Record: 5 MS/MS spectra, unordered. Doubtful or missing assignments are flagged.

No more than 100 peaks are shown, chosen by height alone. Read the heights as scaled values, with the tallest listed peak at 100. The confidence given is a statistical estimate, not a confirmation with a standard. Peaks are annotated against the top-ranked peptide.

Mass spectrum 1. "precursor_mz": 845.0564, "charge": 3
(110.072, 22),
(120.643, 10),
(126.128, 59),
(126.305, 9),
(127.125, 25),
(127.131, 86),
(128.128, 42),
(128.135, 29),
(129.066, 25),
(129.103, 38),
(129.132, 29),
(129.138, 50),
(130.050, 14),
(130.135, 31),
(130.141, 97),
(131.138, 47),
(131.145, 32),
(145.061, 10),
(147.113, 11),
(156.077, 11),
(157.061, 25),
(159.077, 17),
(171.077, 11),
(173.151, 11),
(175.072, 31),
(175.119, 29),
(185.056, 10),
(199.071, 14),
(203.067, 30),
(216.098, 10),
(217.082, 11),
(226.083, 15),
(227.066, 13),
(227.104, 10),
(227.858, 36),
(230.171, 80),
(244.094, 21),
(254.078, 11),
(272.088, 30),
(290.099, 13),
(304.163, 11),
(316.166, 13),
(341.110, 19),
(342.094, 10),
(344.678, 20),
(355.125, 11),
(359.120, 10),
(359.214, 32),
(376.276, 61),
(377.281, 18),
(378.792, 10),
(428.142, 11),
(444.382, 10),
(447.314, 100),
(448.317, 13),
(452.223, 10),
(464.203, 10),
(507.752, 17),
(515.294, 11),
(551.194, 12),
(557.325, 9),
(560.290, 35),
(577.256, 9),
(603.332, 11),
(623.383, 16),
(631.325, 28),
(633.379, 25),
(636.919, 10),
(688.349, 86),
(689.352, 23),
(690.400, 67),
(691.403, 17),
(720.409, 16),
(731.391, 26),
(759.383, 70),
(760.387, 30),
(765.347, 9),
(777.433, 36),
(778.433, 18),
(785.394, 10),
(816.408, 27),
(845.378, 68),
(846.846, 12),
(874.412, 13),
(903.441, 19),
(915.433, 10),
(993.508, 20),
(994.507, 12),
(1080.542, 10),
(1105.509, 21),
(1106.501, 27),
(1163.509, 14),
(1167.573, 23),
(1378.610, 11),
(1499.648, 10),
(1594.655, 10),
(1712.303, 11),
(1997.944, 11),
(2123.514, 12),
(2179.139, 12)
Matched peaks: tag reporter = 126.13; tag reporter = 127.13; tag reporter = 127.13; tag reporter = 128.13; tag reporter = 128.14; tag reporter = 129.13; tag reporter = 129.14; tag reporter = 130.14; tag reporter = 130.14; tag reporter = 131.14; tag reporter = 131.15; internal AGS = 216.10; tag ion = 230.17; internal SSD-H2O = 272.09; internal SSD = 290.10; b1 = 359.21; y1 = 376.28; y1+i = 377.28; y2 = 447.31; y2+i = 448.32; b3 = 560.29; a4 = 603.33; b4 = 631.33; y3 = 633.38; b5 = 688.35; b5+i = 689.35; y4 = 690.40; y4+i = 691.40; a6 = 731.39; b6 = 759.38; b6+i = 760.39; y5 = 777.43; y5+i = 778.43; b7 = 816.41; b8 = 903.44; y7 = 993.51; y7+i = 994.51; y8 = 1080.54; b10 = 1105.51; y9 = 1167.57
Putative IDs:
1. (+229.16)-ESNAGAGSSDSSSSSDTSGE(+57.02)AK(+229.16) (75%)
2. none of these (25%)

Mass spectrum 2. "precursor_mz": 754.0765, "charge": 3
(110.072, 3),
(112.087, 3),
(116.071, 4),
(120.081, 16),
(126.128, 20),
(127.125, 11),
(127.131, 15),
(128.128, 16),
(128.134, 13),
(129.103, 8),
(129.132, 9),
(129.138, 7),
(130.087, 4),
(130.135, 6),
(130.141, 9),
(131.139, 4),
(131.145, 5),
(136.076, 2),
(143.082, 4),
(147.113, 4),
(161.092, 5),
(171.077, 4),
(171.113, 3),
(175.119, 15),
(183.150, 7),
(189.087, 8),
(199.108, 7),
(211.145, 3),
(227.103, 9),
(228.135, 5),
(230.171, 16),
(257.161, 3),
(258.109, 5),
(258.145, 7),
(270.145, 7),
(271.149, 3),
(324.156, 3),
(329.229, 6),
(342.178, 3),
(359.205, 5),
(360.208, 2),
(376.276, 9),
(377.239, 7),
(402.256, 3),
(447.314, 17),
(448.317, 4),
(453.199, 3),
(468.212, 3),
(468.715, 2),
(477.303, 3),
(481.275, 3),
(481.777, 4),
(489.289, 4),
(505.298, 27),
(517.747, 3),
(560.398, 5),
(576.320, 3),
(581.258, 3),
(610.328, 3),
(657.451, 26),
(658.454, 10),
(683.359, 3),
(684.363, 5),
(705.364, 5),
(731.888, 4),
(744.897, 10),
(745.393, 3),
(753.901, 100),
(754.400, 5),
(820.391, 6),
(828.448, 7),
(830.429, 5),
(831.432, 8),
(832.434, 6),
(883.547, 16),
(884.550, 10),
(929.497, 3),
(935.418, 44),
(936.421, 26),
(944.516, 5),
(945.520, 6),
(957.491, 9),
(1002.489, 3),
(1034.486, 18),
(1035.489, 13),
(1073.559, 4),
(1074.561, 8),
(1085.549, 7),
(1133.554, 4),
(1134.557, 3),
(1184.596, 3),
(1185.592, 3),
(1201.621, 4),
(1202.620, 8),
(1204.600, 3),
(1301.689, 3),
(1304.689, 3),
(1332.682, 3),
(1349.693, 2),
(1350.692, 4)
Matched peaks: tag reporter = 126.13; tag reporter = 127.13; tag reporter = 127.13; tag reporter = 128.13; tag reporter = 128.13; tag reporter = 129.13; tag reporter = 129.14; tag reporter = 130.14; tag reporter = 130.14; tag reporter = 131.14; tag reporter = 131.15; tag ion = 230.17; internal ATP = 270.15; internal ATP+i = 271.15; internal PEP = 324.16; y4²⁺ = 329.23; y1 = 376.28; b2 = 402.26; y2 = 447.31; y2+i = 448.32; b3 = 489.29; y3 = 560.40; b4 = 576.32; y4 = 657.45; y4+i = 658.45; b5 = 705.36; b6 = 820.39; y6 = 883.55; y6+i = 884.55; b7 = 935.42; b7+i = 936.42; b8 = 1034.49; b8+i = 1035.49; b9 = 1133.55; b9+i = 1134.56; b10 = 1204.60
Putative IDs:
1. (+229.16)-TASSEDDVVAATPEPIAK(+229.16) selected as M+1 (99%)
Molecular formula: C92[13C]8H165N21[15N]2O35
Protein match: Replication factor C subunit 1 (Gnf1, P35600)
Species: Drosophila melanogaster
Order not fixed by the main ion series: T1-A2, A11-T12, P13-E14

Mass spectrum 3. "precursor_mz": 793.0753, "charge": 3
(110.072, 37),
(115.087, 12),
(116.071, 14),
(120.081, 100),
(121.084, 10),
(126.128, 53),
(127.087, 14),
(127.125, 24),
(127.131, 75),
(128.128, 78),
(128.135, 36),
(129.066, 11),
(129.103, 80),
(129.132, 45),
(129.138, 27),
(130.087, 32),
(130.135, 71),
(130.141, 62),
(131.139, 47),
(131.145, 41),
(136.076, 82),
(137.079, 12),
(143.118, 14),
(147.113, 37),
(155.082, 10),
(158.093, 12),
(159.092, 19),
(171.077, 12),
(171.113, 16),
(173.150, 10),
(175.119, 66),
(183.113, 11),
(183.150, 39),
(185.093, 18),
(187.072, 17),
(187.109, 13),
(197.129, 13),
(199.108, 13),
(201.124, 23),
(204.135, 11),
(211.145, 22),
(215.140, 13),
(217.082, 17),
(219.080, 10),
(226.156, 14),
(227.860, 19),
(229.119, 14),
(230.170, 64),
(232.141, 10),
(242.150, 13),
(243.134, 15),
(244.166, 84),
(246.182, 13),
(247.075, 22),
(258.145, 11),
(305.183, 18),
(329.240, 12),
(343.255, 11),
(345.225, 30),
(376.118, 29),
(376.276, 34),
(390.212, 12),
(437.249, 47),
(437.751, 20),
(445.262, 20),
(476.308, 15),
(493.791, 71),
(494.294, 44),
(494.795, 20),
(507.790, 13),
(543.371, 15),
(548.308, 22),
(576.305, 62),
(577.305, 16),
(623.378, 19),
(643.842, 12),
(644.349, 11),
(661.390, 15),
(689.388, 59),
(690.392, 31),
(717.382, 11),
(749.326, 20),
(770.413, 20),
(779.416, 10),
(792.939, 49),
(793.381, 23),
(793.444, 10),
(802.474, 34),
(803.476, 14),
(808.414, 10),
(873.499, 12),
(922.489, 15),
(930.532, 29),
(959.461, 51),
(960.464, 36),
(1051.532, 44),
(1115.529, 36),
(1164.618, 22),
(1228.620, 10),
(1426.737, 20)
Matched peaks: tag reporter = 126.13; tag reporter = 127.13; tag reporter = 127.13; tag reporter = 128.13; tag reporter = 128.14; tag reporter = 129.13; tag reporter = 129.14; tag reporter = 130.14; tag reporter = 130.14; tag reporter = 131.14; tag reporter = 131.15; y1-NH3 = 158.09; y1 = 175.12; tag ion = 230.17; y2 = 232.14; y3 = 345.23; b2 = 445.26; a3 = 548.31; b3 = 576.31; b3+i = 577.31; a4 = 661.39; b4 = 689.39; b4+i = 690.39; y6 = 749.33; b5 = 802.47; b5+i = 803.48; b6 = 930.53; y8 = 959.46; y8+i = 960.46
Putative IDs:
1. (+229.16)-TNMLLQLDGTTPIC(+57.02)EDIGR selected as M+1 (99%)
Molecular formula: C97[13C]4H171N26[15N]O34S2
Protein match: Mitochondrial-processing peptidase subunit beta (UQCR-C1, Q9VFF0)
Species: Drosophila melanogaster
Order not fixed by the main ion series: T1-N2, L7-T11, P12-I13, C14-D16

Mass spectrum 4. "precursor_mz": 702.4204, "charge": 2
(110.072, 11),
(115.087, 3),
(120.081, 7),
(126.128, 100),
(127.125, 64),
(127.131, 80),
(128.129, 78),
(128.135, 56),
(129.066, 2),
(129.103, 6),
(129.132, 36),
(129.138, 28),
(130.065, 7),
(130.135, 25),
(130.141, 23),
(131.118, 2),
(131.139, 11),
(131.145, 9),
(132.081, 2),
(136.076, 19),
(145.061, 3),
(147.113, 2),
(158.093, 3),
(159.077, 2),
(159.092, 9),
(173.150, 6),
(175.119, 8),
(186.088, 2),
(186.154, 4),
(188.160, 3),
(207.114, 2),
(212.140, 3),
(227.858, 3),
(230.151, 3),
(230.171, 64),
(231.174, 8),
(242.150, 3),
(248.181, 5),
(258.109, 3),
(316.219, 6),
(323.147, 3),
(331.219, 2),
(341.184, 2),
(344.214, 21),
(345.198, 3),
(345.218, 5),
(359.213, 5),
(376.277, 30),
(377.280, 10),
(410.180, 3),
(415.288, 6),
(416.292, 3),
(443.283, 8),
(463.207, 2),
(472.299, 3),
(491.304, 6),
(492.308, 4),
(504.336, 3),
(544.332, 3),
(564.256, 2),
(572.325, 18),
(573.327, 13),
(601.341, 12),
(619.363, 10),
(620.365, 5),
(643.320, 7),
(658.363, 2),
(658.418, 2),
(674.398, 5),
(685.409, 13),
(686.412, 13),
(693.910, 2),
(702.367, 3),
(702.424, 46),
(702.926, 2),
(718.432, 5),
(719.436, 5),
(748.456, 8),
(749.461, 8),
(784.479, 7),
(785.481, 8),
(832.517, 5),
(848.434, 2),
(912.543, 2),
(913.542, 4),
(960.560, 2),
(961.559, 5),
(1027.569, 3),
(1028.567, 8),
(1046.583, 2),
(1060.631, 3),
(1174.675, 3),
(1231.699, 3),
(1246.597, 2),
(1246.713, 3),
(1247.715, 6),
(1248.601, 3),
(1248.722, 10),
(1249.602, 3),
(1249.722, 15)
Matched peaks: tag reporter = 126.13; tag reporter = 127.13; tag reporter = 127.13; tag reporter = 128.13; tag reporter = 128.14; tag reporter = 129.13; tag reporter = 129.14; tag reporter = 130.14; tag reporter = 130.14; tag reporter = 131.14; tag reporter = 131.15; tag ion = 230.17; tag ion+i = 231.17; a1 = 316.22; b1 = 344.21; b1+i = 345.22; y1 = 376.28; y1+i = 377.28; a2 = 415.29; a2+i = 416.29; b2 = 443.28; y2 = 491.30; y2+i = 492.31; a3 = 544.33; b3 = 572.33; b3+i = 573.33; y3 = 619.36; y3+i = 620.37; b4 = 685.41; b4+i = 686.41; y4 = 718.43; y4+i = 719.44; b5 = 784.48; b5+i = 785.48; b6 = 912.54; b6+i = 913.54; y6 = 960.56; y6+i = 961.56; b7 = 1027.57; b7+i = 1028.57
Putative IDs:
1. (+229.16)-NVELVQDK(+229.16) selected as M+1 (99%)
Molecular formula: C56[13C]8H109N13[15N]2O19
Protein match: DNA polymerase alpha catalytic subunit (PolA1, P26019)
Species: Drosophila melanogaster
Order not fixed by the main ion series: none

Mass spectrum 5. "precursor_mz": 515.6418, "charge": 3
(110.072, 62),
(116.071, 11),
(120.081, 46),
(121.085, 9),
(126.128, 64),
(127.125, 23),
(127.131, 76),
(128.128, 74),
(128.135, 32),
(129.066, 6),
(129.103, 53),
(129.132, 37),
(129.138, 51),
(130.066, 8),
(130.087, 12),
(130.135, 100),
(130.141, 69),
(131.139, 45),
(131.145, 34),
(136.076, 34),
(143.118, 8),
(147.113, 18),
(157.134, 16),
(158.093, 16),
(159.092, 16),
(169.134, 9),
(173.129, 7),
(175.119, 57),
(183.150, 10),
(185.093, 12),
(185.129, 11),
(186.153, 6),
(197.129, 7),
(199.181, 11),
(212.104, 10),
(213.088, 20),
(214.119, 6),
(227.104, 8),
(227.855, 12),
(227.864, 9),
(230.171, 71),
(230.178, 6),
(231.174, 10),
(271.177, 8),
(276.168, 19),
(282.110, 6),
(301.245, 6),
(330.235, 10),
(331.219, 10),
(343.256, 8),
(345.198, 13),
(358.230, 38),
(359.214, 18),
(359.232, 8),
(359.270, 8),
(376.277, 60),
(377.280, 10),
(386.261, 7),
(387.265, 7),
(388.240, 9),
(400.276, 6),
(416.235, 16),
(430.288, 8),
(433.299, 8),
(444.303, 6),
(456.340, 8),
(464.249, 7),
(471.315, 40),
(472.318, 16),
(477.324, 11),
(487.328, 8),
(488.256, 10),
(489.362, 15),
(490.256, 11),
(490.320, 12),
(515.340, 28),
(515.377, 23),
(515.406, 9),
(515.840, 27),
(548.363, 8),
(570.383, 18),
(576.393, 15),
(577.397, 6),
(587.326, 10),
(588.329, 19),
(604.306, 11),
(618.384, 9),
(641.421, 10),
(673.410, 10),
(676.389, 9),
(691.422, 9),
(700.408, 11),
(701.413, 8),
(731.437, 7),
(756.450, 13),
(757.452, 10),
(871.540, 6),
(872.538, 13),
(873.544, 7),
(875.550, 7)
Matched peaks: tag reporter = 126.13; tag reporter = 127.13; tag reporter = 127.13; tag reporter = 128.13; tag reporter = 128.14; tag reporter = 129.13; tag reporter = 129.14; tag reporter = 130.14; tag reporter = 130.14; tag reporter = 131.14; tag reporter = 131.15; tag ion = 230.17; tag ion+i = 231.17; a1 = 330.24; b1 = 358.23; b1+i = 359.23; y1 = 376.28; y1+i = 377.28; b2 = 471.32; b2+i = 472.32; y2 = 489.36; b3 = 570.38; y3 = 576.39; y3+i = 577.40; b4 = 641.42; y4-H2O = 673.41; y4 = 691.42; b5 = 756.45; b5+i = 757.45
Putative IDs:
1. (+229.16)-QLVADPDSLK(+229.16) selected as M+1 (99%)
Molecular formula: C63[13C]8H120N14[15N]2O21
Order not fixed by the main ion series: none

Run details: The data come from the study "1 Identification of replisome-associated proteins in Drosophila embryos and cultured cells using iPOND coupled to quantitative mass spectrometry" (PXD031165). The biological material was derived from Drosophila melanogaster. Sample conditions: extract: iPOND streptavidin pull-down of EdU-labelled nascent chromatin; multiplexed conditions: EdU pulse and thymidine chase replicates. The proteins had been digested by trypsin. Which fragmentation method? HCD.